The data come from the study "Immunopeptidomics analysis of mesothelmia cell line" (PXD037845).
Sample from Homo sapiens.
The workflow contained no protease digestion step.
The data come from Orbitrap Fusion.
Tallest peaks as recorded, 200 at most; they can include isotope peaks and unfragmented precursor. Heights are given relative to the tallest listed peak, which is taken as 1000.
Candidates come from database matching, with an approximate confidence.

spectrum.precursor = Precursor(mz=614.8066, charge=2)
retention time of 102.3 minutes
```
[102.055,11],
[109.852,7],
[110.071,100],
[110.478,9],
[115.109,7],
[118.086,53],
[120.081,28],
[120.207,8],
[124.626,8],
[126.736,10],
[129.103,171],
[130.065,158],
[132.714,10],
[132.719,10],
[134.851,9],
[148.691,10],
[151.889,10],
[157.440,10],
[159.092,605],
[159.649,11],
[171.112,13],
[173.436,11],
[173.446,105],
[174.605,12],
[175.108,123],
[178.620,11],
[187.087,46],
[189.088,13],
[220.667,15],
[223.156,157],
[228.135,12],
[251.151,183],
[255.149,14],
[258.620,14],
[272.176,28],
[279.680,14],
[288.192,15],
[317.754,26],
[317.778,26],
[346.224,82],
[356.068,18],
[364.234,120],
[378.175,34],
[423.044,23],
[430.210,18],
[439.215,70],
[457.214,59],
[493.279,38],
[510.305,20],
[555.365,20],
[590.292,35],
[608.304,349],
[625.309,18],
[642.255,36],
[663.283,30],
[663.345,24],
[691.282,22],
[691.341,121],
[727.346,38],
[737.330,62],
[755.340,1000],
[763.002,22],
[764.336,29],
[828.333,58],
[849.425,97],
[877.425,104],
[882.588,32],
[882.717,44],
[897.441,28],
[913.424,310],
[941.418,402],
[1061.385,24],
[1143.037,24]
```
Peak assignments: 118.09 y1 +V | 175.11 y2 +G | 288.19 y3 +L | 251.15 b2 +HI | 364.23 b3 +I | 493.28 b4 +E | 608.30 b5 +D | 755.34 b6 +M[+15.9949] | 378.18 b6^2 | 941.42 b7 +W | 346.22 b3-H2O | 590.29 b5-H2O | 691.34 b6-CH4SO | 737.33 b6-H2O | 877.43 b7-CH4SO | 223.16 a2 | 727.35 a6 | 913.42 a7 | 171.11 int(LG) | 102.06 immonium E | 110.07 immonium H | 159.09 immonium W
Match: HIIEDM[+15.9949]WLGV
Conf.: secure, 99%
Formula: C56H85N13O16S
Precursor mass error: +2.3 ppm
Intensity explained: 72%
Bonds covered: 8 of 9
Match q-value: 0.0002